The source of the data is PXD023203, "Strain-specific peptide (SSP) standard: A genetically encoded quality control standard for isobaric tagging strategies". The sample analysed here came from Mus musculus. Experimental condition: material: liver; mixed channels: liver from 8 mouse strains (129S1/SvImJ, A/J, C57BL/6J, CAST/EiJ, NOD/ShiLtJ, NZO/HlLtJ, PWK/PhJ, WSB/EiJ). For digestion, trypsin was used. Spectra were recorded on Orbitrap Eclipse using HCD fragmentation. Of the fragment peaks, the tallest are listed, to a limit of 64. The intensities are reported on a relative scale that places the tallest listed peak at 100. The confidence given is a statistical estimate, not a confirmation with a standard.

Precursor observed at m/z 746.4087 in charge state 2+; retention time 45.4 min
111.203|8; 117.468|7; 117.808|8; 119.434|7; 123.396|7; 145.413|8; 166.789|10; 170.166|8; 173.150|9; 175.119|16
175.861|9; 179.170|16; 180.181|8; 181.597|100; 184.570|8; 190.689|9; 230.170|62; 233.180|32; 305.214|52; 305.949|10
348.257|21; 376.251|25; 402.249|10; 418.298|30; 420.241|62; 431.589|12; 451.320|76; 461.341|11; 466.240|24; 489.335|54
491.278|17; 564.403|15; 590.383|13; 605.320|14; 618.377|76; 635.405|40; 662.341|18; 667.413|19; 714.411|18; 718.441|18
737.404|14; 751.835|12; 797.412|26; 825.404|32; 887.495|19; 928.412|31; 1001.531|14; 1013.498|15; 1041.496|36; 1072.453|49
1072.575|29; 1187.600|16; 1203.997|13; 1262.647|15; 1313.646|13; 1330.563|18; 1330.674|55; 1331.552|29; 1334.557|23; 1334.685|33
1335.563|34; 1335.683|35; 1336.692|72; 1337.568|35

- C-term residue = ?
  Lysine (K)

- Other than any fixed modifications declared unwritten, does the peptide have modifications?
  Yes. Present: a TMTpro tag on the N-terminus and a TMTpro tag on K8.

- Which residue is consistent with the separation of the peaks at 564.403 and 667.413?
  A gap of 103.010 fits cysteine (C), residue mass 103.009.

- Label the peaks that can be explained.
  451.320 y1
564.403 y2
667.413 y3
887.495 y5
1001.531 y6
1072.575 y7
420.241 b1
491.278 b2
605.320 b3
662.341 b4
825.404 b5
928.412 b6
1041.496 b7
797.412 a5
1013.498 a7
737.404 precursor-H2O 2+
305.214 intact tag

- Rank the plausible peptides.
  [+304.2071]-DANGYCIK[+304.2071] (prob. 99%)

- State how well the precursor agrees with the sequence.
  Compared with the calculated m/z (746.4097), the error amounts to -1.3 ppm.

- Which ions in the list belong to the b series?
  b1, b2, b3, b4, b5, b6 and b7.

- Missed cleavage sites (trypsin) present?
  No site was missed.

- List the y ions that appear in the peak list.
  y1, y2, y3, y5, y6 and y7.